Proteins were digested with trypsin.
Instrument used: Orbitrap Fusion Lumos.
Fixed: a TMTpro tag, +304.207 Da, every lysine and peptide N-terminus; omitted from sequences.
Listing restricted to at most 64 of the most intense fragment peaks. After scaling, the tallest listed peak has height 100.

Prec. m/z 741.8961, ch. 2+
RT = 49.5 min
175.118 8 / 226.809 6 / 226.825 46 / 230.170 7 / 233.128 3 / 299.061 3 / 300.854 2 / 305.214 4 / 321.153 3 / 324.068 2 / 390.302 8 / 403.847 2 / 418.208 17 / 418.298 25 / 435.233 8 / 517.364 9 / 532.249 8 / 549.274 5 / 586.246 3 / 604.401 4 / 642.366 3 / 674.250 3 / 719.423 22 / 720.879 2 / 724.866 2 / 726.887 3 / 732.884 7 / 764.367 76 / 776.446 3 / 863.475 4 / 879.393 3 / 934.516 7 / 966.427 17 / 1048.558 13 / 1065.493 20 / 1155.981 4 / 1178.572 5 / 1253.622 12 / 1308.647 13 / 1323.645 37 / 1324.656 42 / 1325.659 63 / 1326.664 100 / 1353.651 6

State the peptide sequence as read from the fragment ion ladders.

Precursor m/z 741.8961 at 2+ works out to 1481.778 Da neutral mass.

y ladder, read from the C-terminal end, beginning with water plus a proton (19.018):
y1 175.118: +156.100 = R
y3 435.233: +260.115 = possibly L/I + M(+15.99), or P + Y (order not shown)
y4 549.274: +114.041 = N
y? 764.367: +215.093 = possibly N + T, or Q + S (order not shown)
y? 879.393: +115.026 = D
y? 966.427: +87.034 = S
y? 1065.493: +99.066 = V
Intact peptide (MH+) less the final y ion: 417.29 = L/I with the terminal +304.21

b ions, from the N-terminus, starting at a proton (1.007):
b1 418.298: +417.291 = L/I with the terminal +304.21
b2 517.364: +99.066 = V
b3 604.401: +87.037 = S
b4 719.423: +115.022 = D
b5 776.446: +57.023 = G
b6 863.475: +87.029 = S
b7 934.516: +71.041 = A
b8 1048.558: +114.042 = N
(MH+ - H2O) less the final b ion: 416.22 = a stretch that the mass alone does not identify

Sequence with mass gaps: LVSDGSAN[gap 260.115]R. Each L may be isoleucine.

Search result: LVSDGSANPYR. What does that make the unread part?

PY accounts for the 260.115 gap (calc. 260.116).
Its calculated mass is 1481.780 Da, and the precursor gives 1481.778.

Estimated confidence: 99%
What each peak is: 175.118 y1, 305.214 tag ion, 321.153 y2-NH3, 390.302 a1, 418.208 y3-NH3, 418.298 b1, 435.233 y3, 517.364 b2, 532.249 y4-NH3, 549.274 y4, 604.401 b3, 719.423 b4, 732.884 precursor-H2O++, 764.367 y7, 776.446 b5, 863.475 b6, 879.393 y8, 934.516 b7, 966.427 y9, 1048.558 b8, 1065.493 y10